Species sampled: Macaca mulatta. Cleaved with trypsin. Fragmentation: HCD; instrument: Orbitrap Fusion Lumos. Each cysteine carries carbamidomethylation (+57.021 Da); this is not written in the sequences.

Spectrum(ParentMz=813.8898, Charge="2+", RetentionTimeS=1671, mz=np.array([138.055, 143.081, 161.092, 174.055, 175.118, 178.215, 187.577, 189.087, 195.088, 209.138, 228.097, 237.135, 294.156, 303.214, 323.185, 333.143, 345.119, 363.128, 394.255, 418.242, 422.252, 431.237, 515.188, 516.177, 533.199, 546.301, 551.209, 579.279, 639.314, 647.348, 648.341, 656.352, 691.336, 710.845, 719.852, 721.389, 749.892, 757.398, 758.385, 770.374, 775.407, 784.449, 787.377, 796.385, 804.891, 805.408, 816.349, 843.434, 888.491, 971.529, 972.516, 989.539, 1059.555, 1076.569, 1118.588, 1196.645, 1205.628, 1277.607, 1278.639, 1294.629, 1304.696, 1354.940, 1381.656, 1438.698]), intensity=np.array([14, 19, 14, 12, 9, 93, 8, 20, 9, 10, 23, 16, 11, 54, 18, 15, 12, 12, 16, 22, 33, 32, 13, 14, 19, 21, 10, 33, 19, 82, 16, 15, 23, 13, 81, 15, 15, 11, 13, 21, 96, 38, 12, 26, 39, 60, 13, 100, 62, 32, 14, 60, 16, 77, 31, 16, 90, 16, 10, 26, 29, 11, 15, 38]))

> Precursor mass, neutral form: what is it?
1625.765 Da, calculated as (m/z − 1.00728) × 2.

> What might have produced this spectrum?
STGSW[Dioxidation]STLQTQDRK, 0.90

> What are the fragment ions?
161.092 -> a2; 189.087 -> b2; 228.097 -> b3-H2O; 303.214 -> y2; 333.143 -> b4; 345.119 -> int GSW[Dioxidation]-H2O; 363.128 -> int GSW[Dioxidation]; 418.242 -> y3; 533.199 -> b5-H2O; 546.301 -> y4; 551.209 -> b5; 639.314 -> y10-NH3 2+; 647.348 -> y5; 691.336 -> y11 2+; 710.845 -> y12-H2O 2+; 719.852 -> y12 2+; 757.398 -> y6-H2O; 758.385 -> y6-NH3; 770.374 -> y13 2+; 775.407 -> y6; 804.891 -> parent-H2O 2+; 888.491 -> y7; 971.529 -> y8-H2O; 972.516 -> y8-NH3; 989.539 -> y8; 1059.555 -> y9-NH3; 1076.569 -> y9; 1277.607 -> y10-NH3; 1294.629 -> y10; 1438.698 -> y12

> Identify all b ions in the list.
b2, b4 and b5.

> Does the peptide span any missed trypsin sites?
The enzyme failed to cut after R13, giving a count of 1.

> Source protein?
Complement C2 (C2, F6YJW2), residues 580 to 593; number of other genes with the same peptide: 1.